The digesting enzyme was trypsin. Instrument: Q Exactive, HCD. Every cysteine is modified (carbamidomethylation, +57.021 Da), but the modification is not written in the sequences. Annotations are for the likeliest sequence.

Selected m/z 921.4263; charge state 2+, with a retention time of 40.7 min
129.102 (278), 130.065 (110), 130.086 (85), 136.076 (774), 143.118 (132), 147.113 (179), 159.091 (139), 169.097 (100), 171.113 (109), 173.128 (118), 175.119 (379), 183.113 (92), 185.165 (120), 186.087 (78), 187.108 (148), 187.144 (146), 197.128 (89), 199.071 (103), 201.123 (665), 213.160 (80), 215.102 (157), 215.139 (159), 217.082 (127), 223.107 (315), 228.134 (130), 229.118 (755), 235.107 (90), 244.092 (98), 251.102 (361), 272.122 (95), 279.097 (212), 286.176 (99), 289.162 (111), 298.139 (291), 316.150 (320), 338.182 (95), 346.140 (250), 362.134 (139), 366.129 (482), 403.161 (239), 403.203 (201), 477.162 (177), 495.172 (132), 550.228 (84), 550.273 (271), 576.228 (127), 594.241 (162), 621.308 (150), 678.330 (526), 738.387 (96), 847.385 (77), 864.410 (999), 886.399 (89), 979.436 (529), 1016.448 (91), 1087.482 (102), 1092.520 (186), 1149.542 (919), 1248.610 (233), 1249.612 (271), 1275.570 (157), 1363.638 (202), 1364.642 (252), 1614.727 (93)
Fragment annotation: 864.410: y7 | 1149.542: y10 | 136.076: immonium Y | 229.118: b2 | 201.123: a2 | 979.436: y8 | 678.330: y6 | 366.129: SYD internal | 175.119: y1 | 251.102: SY internal | 316.150: b3 | 223.107: SY-CO internal | 298.139: b3-H2O | 1249.612: y11 isotope | 550.273: y4 | 1364.642: y12 isotope | 1248.610: y11 | 279.097: YD internal | 1363.638: y12 | 403.203: y3 | 1092.520: y9 | 594.241: b5 | 215.102: DV internal | 621.308: y5 | 187.108: DV-CO internal | 159.091: immonium W | 143.118: GL-CO internal | 495.172: ESYD internal | 576.228: b5-H2O | 217.082: ES internal | 289.162: y2 | 171.113: GL internal | 199.071: ES-H2O internal | 272.122: DVG internal | 847.385: y7-NH3
ID: VESYDVGLDWGAFNNR
Posterior probability: 99%
Elemental formula: C82H116N22O27 | Share of listed intensity explained: 75% | Order not fixed by the main ion series: V1-E2